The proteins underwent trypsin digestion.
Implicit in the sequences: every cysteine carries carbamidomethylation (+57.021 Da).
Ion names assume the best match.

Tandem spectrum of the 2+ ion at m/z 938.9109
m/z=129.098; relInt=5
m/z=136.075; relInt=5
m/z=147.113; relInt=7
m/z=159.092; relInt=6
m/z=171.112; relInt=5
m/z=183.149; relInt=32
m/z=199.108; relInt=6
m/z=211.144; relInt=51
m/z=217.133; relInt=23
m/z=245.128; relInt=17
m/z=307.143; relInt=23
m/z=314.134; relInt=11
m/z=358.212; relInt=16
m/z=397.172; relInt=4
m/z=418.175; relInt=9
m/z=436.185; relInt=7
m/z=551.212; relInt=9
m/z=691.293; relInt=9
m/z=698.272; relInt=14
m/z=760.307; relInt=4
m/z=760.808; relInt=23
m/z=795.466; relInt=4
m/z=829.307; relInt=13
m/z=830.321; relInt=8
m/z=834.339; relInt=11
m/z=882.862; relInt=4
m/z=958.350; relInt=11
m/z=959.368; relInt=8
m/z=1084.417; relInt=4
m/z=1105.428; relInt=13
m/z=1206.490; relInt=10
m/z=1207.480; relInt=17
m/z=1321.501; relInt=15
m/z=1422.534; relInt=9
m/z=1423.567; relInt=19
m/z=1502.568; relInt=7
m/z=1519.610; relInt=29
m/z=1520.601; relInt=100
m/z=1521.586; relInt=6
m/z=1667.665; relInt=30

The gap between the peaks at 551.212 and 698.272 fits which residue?
With a residue mass of 147.068, phenylalanine (F) matches the gap of 147.060.

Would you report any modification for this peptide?
No, there is none to report.

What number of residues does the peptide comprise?
It contains 15 residues.

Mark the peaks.
147.113 y1
171.112 internal PT-CO
183.149 a2
199.108 internal PT
211.144 b2
217.133 internal PF-CO
245.128 internal PF
307.143 y2
314.134 internal PTD
358.212 b3
418.175 y3-H2O
436.185 y3
551.212 y4
691.293 internal PTDTFE
698.272 y5
760.307 y12++
829.307 y6
958.350 y7
1105.428 y8
1206.490 y9
1321.501 y10
1422.534 y11
1502.568 y12-NH3
1519.610 y12

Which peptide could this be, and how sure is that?
LPFPTDTFEMFDECK, probability 0.99